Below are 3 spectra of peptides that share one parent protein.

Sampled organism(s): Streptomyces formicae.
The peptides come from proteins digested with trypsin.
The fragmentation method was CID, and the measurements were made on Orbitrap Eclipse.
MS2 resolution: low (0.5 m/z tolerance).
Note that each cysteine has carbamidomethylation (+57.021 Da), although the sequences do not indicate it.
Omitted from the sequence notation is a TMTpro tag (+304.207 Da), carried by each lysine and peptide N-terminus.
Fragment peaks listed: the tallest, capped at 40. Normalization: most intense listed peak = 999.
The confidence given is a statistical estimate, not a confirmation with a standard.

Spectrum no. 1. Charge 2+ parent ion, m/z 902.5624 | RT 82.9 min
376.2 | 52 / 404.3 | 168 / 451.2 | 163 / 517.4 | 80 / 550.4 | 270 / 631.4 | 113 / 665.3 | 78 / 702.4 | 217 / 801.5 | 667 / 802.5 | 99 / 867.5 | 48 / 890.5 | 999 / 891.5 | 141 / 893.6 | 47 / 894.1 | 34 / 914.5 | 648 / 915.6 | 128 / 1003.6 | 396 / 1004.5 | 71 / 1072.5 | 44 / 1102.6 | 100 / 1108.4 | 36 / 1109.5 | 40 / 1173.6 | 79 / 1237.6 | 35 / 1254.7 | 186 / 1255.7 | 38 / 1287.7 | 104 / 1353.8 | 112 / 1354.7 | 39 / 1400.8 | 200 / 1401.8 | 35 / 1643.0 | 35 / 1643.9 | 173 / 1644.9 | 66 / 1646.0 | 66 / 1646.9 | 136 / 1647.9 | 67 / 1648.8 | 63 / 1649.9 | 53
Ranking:
1) VLNAVLPQDVK	firm
Peak assignments: {"376.2": "a1", "404.3": "b1", "451.2": "y1", "517.4": "b2", "550.4": "y2", "631.4": "b3", "665.3": "y3", "702.4": "b4", "801.5": "b5", "802.5": "b5 13C", "890.5": "y5", "891.5": "y5 13C", "893.6": "prec-18^2+", "914.5": "b6", "915.6": "b6 13C", "1003.6": "y6", "1004.5": "y6 13C", "1102.6": "y7", "1173.6": "y8", "1237.6": "b9-17", "1254.7": "b9", "1255.7": "b9 13C", "1287.7": "y9", "1353.8": "b10", "1354.7": "b10 13C", "1400.8": "y10", "1401.8": "y10 13C"}

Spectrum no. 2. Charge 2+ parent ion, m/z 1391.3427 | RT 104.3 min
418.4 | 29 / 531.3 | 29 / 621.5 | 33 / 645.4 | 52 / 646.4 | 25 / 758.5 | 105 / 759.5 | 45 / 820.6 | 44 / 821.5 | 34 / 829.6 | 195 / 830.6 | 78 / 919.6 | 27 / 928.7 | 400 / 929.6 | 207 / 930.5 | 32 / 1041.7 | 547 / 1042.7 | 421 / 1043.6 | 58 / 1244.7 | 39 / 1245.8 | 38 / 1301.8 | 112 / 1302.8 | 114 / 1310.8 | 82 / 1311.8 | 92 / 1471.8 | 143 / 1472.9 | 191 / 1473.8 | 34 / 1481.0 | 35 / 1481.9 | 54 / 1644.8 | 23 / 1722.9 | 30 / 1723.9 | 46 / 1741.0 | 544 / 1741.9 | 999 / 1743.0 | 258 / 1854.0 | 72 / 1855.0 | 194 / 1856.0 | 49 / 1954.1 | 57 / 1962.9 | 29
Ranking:
1) ILNLAVIPGDGIGPEVVAQGLK	firm
Peak assignments: {"418.4": "b1", "531.3": "b2", "621.5": "y3", "645.4": "b3", "646.4": "b3 13C", "758.5": "b4", "759.5": "b4 13C", "820.6": "y5", "829.6": "b5", "830.6": "b5 13C", "919.6": "y6", "928.7": "b6", "929.6": "b6 13C", "1041.7": "b7", "1042.7": "b7 13C", "1244.7": "y9", "1245.8": "y9 13C", "1301.8": "y10", "1302.8": "y10 13C", "1310.8": "b10", "1471.8": "y12", "1481.0": "b12", "1722.9": "y15-18", "1723.9": "y15-17", "1741.0": "y15", "1854.0": "y16"}

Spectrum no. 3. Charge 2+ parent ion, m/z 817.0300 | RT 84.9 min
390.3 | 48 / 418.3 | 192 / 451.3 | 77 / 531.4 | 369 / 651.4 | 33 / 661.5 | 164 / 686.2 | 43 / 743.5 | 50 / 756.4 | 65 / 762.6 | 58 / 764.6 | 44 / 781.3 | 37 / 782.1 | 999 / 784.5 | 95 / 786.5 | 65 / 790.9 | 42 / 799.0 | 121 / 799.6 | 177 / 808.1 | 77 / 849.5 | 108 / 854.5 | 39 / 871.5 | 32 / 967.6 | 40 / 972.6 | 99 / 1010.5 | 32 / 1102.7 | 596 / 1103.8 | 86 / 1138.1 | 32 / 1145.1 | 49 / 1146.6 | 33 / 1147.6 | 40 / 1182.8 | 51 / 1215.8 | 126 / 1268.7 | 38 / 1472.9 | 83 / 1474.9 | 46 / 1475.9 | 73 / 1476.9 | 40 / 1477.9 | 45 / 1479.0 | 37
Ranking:
1) LLPGVSTPLK	firm
Peak assignments: {"390.3": "a1", "418.3": "b1", "451.3": "y1", "531.4": "b2", "661.5": "y3", "762.6": "y4", "784.5": "b5", "808.1": "prec-18^2+", "849.5": "y5", "854.5": "b6-17", "871.5": "b6", "972.6": "b7", "1102.7": "y8", "1103.8": "y8 13C", "1182.8": "b9", "1215.8": "y9"}

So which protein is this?
3-isopropylmalate dehydrogenase (leuB, A0A291QGM3).

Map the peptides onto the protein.
ILNLAVIPGDGIGPEVVAQGLK (7-28), VLNAVLPQDVK (29-39), LLPGVSTPLK (111-120).

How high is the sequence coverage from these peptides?
Coverage 12% (43/349 residues).